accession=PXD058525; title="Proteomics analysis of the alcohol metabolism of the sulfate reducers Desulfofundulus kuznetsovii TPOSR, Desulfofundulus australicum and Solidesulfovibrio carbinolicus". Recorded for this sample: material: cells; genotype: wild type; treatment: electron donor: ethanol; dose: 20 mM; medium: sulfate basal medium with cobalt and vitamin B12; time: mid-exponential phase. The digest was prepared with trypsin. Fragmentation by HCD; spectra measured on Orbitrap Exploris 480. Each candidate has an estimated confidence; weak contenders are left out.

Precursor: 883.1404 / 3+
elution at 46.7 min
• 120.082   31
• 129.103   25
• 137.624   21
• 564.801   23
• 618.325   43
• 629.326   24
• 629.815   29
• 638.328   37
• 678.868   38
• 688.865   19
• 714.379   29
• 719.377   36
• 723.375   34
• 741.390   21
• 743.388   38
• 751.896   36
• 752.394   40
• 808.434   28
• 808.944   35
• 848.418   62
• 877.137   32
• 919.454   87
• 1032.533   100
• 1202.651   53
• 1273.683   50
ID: QFKRPDFVQEVAGILAETGIDASR
How sure: very likely, 90%
Mods: none; Theoretical neutral mass: 2646.3766 Da; Error: +8.6 ppm; Backbone bonds with an ion: 9 of 23; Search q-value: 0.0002; From protein: Diguanylate cyclase (C3Y92_14090, A0A4P6HQU7); Position in protein: 404-427; Order not fixed by the main ion series: Q1-E10, G19-R24
Ion assignments:
ion	m/z
y6	618.325
y7	719.377
y8	848.418
y9	919.454
y10	1032.533
y12	1202.651
y13	1273.683
b10 2+	638.328
b12 2+	723.375
b13 2+	751.896
b14 2+	808.434
b9-H2O 2+	564.801
b10-H2O 2+	629.326
b10-NH3 2+	629.815
b11-H2O 2+	678.868
b12-H2O 2+	714.379
b13-NH3 2+	743.388
precursor-H2O 3+	877.137
imm(F)	120.082
b13 2+ 13C	752.394